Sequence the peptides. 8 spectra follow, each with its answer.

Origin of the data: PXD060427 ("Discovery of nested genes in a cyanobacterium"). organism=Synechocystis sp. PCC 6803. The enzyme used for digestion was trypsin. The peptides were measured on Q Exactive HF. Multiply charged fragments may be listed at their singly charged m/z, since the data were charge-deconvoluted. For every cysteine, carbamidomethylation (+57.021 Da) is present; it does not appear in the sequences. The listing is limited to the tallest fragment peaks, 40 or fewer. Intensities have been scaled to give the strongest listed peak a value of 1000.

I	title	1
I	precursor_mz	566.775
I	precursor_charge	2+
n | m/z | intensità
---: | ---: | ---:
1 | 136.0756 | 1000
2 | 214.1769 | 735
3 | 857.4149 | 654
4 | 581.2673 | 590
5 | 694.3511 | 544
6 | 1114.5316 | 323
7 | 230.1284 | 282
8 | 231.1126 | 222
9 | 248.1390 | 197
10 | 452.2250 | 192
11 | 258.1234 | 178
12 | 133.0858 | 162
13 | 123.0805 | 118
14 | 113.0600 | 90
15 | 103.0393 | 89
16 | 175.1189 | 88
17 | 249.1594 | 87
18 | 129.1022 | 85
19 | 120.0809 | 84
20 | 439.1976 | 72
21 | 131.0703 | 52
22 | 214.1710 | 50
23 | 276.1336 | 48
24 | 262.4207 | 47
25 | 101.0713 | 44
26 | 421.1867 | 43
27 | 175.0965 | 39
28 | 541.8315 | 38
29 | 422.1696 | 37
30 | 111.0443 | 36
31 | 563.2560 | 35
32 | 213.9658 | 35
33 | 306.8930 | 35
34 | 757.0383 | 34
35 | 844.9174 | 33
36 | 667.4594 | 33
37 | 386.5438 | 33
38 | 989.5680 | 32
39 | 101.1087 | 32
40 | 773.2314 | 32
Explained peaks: y1 at 175.1189 | y3 at 452.2250 | y4 at 581.2673 | y5 at 694.3511 | y6 at 857.4149 | b2 at 276.1336 | b3 at 439.1976 | y4-H2O at 563.2560 | b2-H2O at 258.1234 | b3-H2O at 421.1867 | b3-NH3 at 422.1696 | a1 at 101.0713 | a2 at 248.1390 | F immonium at 120.0809 | Y immonium at 136.0756
Shortlist:
- QFYLENYR 99%
Explained intensity: 58%; Bond coverage: 5 of 7; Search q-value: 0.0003; Protein's organism: Synechocystis sp.; Measured neutral mass: 1131.535 Da

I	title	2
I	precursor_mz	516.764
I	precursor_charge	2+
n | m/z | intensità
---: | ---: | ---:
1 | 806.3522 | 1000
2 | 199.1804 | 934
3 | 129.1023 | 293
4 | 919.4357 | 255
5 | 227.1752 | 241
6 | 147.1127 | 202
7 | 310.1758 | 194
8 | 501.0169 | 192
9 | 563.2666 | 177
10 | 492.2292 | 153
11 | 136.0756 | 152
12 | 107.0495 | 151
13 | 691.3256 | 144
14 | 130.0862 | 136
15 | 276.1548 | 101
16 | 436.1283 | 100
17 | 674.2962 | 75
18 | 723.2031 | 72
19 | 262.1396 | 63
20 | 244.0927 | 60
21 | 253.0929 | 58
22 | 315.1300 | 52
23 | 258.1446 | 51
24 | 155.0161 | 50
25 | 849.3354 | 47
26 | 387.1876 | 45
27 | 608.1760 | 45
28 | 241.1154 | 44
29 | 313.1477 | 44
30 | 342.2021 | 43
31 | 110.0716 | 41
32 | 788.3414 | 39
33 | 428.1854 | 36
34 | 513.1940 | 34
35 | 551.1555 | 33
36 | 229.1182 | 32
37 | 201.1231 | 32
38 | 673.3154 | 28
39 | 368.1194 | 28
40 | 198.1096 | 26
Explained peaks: y1 at 147.1127 | y2 at 276.1548 | y4 at 492.2292 | y5 at 563.2666 | y6 at 691.3256 | y7 at 806.3522 | y8 at 919.4357 | b2 at 227.1752 | b3 at 342.2021 | y1-H2O at 129.1023 | y1-NH3 at 130.0862 | y2-H2O at 258.1446 | y3-H2O at 387.1876 | y6-H2O at 673.3154 | y6-NH3 at 674.2962 | y7-H2O at 788.3414 | a2 at 199.1804 | int LD-CO at 201.1231 | int LD at 229.1182 | int DQ at 244.0927 | int DQA at 315.1300
Shortlist:
- LLDQASEEK 99%
Explained intensity: 74%; Bond coverage: 7 of 8; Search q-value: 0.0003; Protein's organism: Synechocystis sp.; Measured neutral mass: 1031.513 Da

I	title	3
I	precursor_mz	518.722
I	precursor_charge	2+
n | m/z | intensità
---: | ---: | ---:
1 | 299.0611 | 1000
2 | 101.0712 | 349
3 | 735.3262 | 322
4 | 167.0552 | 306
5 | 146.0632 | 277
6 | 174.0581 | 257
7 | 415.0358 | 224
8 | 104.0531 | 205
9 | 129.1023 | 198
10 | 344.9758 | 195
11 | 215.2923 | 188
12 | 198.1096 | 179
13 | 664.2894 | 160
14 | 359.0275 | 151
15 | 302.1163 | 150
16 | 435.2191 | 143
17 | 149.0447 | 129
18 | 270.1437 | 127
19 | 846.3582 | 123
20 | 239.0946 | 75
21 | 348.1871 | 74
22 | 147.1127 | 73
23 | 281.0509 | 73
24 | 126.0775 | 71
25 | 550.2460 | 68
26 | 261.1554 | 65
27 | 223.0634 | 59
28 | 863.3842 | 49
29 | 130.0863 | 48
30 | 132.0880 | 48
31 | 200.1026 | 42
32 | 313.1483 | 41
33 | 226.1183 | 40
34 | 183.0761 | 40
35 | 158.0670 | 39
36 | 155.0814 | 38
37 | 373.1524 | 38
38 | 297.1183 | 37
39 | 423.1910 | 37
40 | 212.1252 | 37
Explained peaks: y1 at 147.1127 | y2 at 261.1554 | y3 at 348.1871 | y4 at 435.2191 | y5 at 550.2460 | y6 at 664.2894 | y7 at 735.3262 | y8 at 863.3842 | b1 at 174.0581 | b2 at 302.1163 | b3 at 373.1524 | y1-H2O at 129.1023 | y1-NH3 at 130.0863 | y8-NH3 at 846.3582 | y8-H2O 2+ at 423.1910 | a1 at 146.0632 | Q immonium at 101.0712 | M immonium at 104.0531
Shortlist:
- [+42.0106]-MQANDSSNK 99%
Explained intensity: 46%; Bond coverage: 8 of 8; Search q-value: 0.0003; Protein's organism: Synechocystis sp.; Measured neutral mass: 1035.429 Da

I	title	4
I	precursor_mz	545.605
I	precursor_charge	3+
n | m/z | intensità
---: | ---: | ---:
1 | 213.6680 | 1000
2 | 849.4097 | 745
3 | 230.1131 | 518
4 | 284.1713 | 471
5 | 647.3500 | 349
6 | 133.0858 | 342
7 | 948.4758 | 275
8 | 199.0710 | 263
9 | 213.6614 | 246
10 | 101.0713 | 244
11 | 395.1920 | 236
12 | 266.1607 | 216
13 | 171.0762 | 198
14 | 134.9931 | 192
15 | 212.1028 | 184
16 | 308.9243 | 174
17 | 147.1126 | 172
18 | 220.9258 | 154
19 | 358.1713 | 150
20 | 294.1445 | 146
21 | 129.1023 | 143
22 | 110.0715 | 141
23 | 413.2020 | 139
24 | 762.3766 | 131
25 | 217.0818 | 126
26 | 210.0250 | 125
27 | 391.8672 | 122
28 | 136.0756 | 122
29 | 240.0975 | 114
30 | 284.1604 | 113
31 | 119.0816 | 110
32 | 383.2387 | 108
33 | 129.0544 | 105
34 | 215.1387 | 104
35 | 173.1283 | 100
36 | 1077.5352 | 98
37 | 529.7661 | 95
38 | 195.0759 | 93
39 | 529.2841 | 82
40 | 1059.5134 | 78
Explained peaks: y1 at 147.1126 | y2 at 284.1713 | y3 at 383.2387 | y5 at 647.3500 | y6 at 762.3766 | y7 at 849.4097 | y8 at 948.4758 | b2 at 217.0818 | y1-H2O at 129.1023 | y2-H2O at 266.1607 | y9-NH3 at 1059.5134 | y9-H2O 2+ at 529.7661 | b2-H2O at 199.0710 | b4-H2O at 413.2020 | int TQQ at 358.1713 | Q immonium at 101.0713 | H immonium at 110.0715 | Y immonium at 136.0756
Shortlist:
- ESITQQVSDTYVHK 99%
Explained intensity: 47%; Bond coverage: 8 of 13; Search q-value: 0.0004; Protein's organism: Synechocystis sp.; Measured neutral mass: 1633.793 Da

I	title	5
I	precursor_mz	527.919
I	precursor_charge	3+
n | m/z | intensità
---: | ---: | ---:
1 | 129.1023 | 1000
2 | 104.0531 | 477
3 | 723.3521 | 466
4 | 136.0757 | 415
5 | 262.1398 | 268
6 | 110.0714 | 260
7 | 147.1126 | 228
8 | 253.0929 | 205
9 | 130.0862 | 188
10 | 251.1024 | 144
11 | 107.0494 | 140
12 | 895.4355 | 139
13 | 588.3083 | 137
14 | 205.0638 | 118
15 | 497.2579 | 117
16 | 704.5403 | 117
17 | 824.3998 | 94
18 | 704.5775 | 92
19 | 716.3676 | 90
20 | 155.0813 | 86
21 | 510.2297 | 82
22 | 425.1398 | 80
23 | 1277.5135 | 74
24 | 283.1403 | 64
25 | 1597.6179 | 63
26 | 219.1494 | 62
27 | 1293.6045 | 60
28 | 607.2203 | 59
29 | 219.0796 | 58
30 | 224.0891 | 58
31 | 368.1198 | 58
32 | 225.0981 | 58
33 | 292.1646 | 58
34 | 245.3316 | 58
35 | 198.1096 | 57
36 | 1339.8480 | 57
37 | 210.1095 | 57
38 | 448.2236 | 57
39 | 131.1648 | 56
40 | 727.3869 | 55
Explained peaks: y4 at 497.2579 | y6 at 723.3521 | y7 at 824.3998 | y8 at 895.4355 | y8 2+ at 448.2236 | b2 at 205.0638 | b6-CH4SO at 510.2297 | int NPA at 283.1403 | M immonium at 104.0531 | H immonium at 110.0714
Shortlist:
- M[+15.9949]GSNPALATPEHGQR 90%
Explained intensity: 31%; Bond coverage: 5 of 14; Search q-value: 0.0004; Protein's organism: Synechocystis sp.; Measured neutral mass: 1580.735 Da

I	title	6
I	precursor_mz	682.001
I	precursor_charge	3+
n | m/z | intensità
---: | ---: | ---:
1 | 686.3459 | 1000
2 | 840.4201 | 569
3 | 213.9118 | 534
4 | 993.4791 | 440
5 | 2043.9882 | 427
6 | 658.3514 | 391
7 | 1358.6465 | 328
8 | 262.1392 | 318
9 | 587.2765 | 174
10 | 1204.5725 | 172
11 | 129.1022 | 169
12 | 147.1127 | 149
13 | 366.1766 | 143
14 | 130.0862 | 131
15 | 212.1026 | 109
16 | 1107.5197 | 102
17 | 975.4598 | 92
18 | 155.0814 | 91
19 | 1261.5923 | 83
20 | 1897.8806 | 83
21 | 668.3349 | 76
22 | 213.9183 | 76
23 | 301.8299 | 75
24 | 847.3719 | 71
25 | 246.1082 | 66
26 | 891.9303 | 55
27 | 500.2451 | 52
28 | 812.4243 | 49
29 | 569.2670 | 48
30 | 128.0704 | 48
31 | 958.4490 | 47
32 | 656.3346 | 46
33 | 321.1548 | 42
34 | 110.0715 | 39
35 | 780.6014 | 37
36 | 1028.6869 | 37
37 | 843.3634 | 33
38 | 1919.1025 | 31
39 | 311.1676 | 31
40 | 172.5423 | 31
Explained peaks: y1 at 147.1127 | y2 at 262.1392 | y7 at 993.4791 | y8 at 1107.5197 | y9 at 1204.5725 | y10 at 1261.5923 | y11 at 1358.6465 | b4 at 500.2451 | b5 at 587.2765 | b6 at 686.3459 | b8 at 840.4201 | b15 2+ at 891.9303 | b16 at 1897.8806 | y1-H2O at 129.1022 | y1-NH3 at 130.0862 | y7-H2O at 975.4598 | b5-H2O at 569.2670 | b6-H2O at 668.3349 | a6 at 658.3514 | a8 at 812.4243 | p at 2043.9882 | int PG at 155.0814 | int PN at 212.1026 | int PGPN at 366.1766 | int PYRWED at 847.3719
Shortlist:
- VRDESVPGPNPYRWEDK 99%
Explained intensity: 82%; Bond coverage: 9 of 16; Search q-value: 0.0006; Protein's organism: Synechocystis sp.; Measured neutral mass: 2042.981 Da

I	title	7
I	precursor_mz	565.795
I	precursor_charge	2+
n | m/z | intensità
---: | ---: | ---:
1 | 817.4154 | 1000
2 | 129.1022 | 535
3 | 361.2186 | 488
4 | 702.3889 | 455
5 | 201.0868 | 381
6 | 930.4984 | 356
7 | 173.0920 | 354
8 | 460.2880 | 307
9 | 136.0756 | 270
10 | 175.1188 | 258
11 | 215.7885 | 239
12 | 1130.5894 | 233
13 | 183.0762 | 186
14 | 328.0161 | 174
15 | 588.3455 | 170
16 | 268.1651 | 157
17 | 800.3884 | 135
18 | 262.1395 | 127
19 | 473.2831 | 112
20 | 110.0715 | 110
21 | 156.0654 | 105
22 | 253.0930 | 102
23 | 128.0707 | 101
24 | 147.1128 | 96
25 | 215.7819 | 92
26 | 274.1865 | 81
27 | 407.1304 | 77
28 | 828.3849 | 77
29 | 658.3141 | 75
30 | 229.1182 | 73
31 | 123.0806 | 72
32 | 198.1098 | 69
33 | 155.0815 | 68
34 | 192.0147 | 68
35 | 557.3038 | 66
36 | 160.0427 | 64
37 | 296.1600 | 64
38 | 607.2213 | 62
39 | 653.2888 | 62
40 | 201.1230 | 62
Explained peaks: y1 at 175.1188 | y2 at 274.1865 | y3 at 361.2186 | y4 at 460.2880 | y5 at 588.3455 | y6 at 702.3889 | y7 at 817.4154 | y8 at 930.4984 | b2 at 201.0868 | y7-NH3 at 800.3884 | b2-H2O at 183.0762 | b3-H2O at 296.1600 | b6-H2O at 653.2888 | a2 at 173.0920 | int ID-CO at 201.1230 | int ID at 229.1182
Shortlist:
- EAIDNQVSVR 99%
Explained intensity: 58%; Bond coverage: 8 of 9; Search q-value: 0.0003; Protein's organism: Synechocystis sp.; Measured neutral mass: 1129.575 Da

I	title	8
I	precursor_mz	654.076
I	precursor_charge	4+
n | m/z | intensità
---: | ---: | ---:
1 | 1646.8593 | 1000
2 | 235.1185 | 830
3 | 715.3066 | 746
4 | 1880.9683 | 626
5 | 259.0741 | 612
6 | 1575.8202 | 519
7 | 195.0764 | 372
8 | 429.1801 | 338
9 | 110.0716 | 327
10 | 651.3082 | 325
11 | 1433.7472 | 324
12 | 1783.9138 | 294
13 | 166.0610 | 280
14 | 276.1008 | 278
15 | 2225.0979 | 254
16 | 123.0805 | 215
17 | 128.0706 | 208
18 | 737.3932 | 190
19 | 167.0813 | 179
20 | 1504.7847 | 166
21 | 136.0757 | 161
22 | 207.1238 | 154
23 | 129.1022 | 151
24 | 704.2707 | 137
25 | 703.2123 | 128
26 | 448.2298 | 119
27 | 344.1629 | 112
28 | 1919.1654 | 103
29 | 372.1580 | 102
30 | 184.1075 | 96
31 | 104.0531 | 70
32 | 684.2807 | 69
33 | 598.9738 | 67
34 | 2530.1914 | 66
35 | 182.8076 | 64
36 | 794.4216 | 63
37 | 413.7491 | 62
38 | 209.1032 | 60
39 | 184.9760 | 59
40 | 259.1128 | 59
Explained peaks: y7 at 737.3932 | y14 at 1433.7472 | y15 at 1504.7847 | y16 at 1575.8202 | y17 at 1646.8593 | y18 at 1783.9138 | y19 at 1880.9683 | y23 at 2225.0979 | b2 at 276.1008 | b2-NH3 at 259.0741 | b3-NH3 at 372.1580 | b4-NH3 at 429.1801 | b7-H2O at 715.3066 | int PH-CO at 207.1238 | int HA at 209.1032 | int PH at 235.1185 | int PHAAA at 448.2298 | M immonium at 104.0531 | H immonium at 110.0716 | Y immonium at 136.0757
Shortlist:
- QM[+15.9949]IGATDPHAAAPGTIRGDYGVSVGR 90%
Explained intensity: 72%; Bond coverage: 9 of 25; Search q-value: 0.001; Protein's organism: Synechocystis sp.; Measured neutral mass: 2612.275 Da